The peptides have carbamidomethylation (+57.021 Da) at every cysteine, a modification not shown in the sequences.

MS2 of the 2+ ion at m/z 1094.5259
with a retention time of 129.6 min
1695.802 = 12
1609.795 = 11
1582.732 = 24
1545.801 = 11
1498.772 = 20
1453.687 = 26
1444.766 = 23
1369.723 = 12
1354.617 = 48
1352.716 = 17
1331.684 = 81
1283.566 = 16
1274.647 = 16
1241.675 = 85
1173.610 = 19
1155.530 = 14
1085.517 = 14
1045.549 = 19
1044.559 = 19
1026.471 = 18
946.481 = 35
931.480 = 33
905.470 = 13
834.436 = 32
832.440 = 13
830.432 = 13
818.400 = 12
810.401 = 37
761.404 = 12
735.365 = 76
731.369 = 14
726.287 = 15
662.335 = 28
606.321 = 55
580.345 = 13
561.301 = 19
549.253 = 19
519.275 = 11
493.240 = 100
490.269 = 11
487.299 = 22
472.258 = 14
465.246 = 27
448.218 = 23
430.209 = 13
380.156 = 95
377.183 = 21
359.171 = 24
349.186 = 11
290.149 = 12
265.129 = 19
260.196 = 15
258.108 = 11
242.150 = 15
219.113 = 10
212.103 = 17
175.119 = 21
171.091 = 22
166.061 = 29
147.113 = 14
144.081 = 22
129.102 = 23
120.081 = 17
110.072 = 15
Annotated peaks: 147.113: y1 | 260.196: y2 | 519.275: y5 | 810.401: y8 | 1026.471: y10 | 1283.566: y12 | 1354.617: y13 | 1453.687: y14 | 1695.802: y16 | 166.061: b1 | 265.129: b2 | 380.156: b3 | 493.240: b4 | 606.321: b5 | 735.365: b6 | 834.436: b7 | 905.470: b8 | 1582.732: b14 | 129.102: y1-H2O | 465.246: a4 | 1085.517: precursor-H2O++ | 258.108: int. QE | 110.072: immonium H | 120.081: immonium F
Proposed peptide: [+27.9949]-HVDLLEVAQETDGFSGSDLK 0.90
Elemental formula: C94H146N24O36 | Calculated mass: 2187.0332 Da | Precursor error: +1.9 ppm | Intensity explained: 47% | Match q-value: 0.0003 | Protein's organism: Mus musculus | Neutral mass: 2187.037 Da

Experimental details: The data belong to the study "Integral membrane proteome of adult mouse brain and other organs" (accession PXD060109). Organism of origin: Mus musculus. Sample details: genotype: wild type; material: heart; extract: integral membrane fraction (carbonate-extracted); time: adult. Protein digestion was performed with trypsin.